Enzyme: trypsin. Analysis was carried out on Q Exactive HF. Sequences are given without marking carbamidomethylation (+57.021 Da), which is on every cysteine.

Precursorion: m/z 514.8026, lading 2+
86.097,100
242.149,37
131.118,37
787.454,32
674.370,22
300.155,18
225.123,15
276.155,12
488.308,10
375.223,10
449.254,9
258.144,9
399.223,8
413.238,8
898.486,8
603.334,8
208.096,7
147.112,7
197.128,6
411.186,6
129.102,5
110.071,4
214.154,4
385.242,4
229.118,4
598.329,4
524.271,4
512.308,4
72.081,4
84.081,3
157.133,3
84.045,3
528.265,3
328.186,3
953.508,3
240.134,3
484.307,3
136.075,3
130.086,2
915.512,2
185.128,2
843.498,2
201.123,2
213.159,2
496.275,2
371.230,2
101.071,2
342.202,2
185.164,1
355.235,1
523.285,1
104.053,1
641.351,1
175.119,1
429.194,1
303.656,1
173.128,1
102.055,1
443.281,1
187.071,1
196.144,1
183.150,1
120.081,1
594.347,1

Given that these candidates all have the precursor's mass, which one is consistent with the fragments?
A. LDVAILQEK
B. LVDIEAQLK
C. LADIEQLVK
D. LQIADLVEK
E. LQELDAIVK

The peptide is LQIADLVEK (D). For the b and y ions, the match counts are 7 for A, 5 for B, 5 for C, 10 for D and 4 for E.

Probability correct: 0.99
Explained peaks: V immonium 72.081, E-H2O immonium 84.045, K-NH3 immonium 84.081, L/I immonium 86.097, Q immonium 101.071, E immonium 102.055, y1-H2O 129.102, y1-NH3 130.086, y1 147.112, IA-CO internal 157.133, IA internal 185.128, LV-CO internal 185.164, AD internal 187.071, DL-CO internal 201.123, LV internal 213.159, a2 214.154, b2-NH3 225.123, DL internal 229.118, b2 242.149, y2-H2O 258.144, y2 276.155, IAD internal 300.155, DLV internal 328.186, LVE internal 342.202, b3 355.235, y3 375.223, ADLV internal 399.223, IADL internal 413.238, y8-H2O++ 449.254, y4 488.308, b5-H2O 523.285, b5-NH3 524.271, y5 603.334, y6 674.370, y7 787.454, y8-NH3 898.486, y8 915.512